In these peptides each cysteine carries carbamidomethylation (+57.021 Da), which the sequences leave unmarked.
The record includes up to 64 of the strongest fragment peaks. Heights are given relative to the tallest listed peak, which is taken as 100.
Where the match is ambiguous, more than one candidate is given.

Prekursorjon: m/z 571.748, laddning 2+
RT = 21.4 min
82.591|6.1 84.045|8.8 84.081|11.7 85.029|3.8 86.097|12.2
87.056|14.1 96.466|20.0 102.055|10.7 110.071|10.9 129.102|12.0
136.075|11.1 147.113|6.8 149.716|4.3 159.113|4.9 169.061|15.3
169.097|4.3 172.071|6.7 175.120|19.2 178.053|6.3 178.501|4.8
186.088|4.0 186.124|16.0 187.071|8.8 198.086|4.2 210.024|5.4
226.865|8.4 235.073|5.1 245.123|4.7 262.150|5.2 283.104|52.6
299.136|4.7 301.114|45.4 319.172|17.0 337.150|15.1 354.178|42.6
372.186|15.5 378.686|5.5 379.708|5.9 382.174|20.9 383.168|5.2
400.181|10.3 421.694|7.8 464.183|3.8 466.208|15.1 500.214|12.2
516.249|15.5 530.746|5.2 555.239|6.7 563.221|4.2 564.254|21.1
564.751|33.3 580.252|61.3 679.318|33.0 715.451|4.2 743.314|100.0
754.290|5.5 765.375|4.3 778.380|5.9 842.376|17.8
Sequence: EGNVYNM[+15.9949]GSR
Confidence in the match: confident, 99%
Mods: oxidation on M7; Chemical formula: C45H71N15O18S; Calculated mass: 1141.4822 Da; Bonds covered: 8 of 9; Protein match: Bcmo-2 (WBGene00111945, A0A2A6CWM8); Residues: 180-189; Residues the ladder does not order: E1-G2
Fragment assignments:
82.591|6.1(unassigned) 84.045|8.8(immonium E-H2O) 84.081|11.7(unassigned) 85.029|3.8(unassigned) 86.097|12.2(unassigned)
87.056|14.1(immonium N) 96.466|20.0(unassigned) 102.055|10.7(a1) 110.071|10.9(unassigned) 129.102|12.0(unassigned)
136.075|11.1(immonium Y) 147.113|6.8(unassigned) 149.716|4.3(unassigned) 159.113|4.9(unassigned) 169.061|15.3(b2-H2O)
169.097|4.3(unassigned) 172.071|6.7(int GN) 175.120|19.2(y1) 178.053|6.3(unassigned) 178.501|4.8(unassigned)
186.088|4.0(unassigned) 186.124|16.0(unassigned) 187.071|8.8(b2) 198.086|4.2(unassigned) 210.024|5.4(unassigned)
226.865|8.4(unassigned) 235.073|5.1(unassigned) 245.123|4.7(y2-NH3) 262.150|5.2(y2) 283.104|52.6(b3-H2O)
299.136|4.7(unassigned) 301.114|45.4(b3) 319.172|17.0(y3) 337.150|15.1(unassigned) 354.178|42.6(unassigned)
372.186|15.5(a4) 378.686|5.5(unassigned) 379.708|5.9(unassigned) 382.174|20.9(b4-H2O) 383.168|5.2(unassigned)
400.181|10.3(b4) 421.694|7.8(y7(2+)) 464.183|3.8(unassigned) 466.208|15.1(y4) 500.214|12.2(unassigned)
516.249|15.5(y5-CH4SO) 530.746|5.2(unassigned) 555.239|6.7(unassigned) 563.221|4.2(y5-NH3) 564.254|21.1(unassigned)
564.751|33.3(unassigned) 580.252|61.3(y5) 679.318|33.0(y6-CH4SO) 715.451|4.2(unassigned) 743.314|100.0(y6)
754.290|5.5(unassigned) 765.375|4.3(unassigned) 778.380|5.9(y7-CH4SO) 842.376|17.8(y7)

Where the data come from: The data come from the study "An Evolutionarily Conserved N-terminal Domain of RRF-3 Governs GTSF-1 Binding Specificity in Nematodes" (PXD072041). Species in the dataset: Caenorhabditis briggsae and Pristionchus pacificus. Conditions of this sample: material: whole animals (gravid adults); genotype: wild type; treatment: IgG control (rabbit IgG); time: adult; extract: immunoprecipitation. Enzyme used for proteolysis: trypsin. MS2 spectra: HCD, acquired on Q Exactive Plus.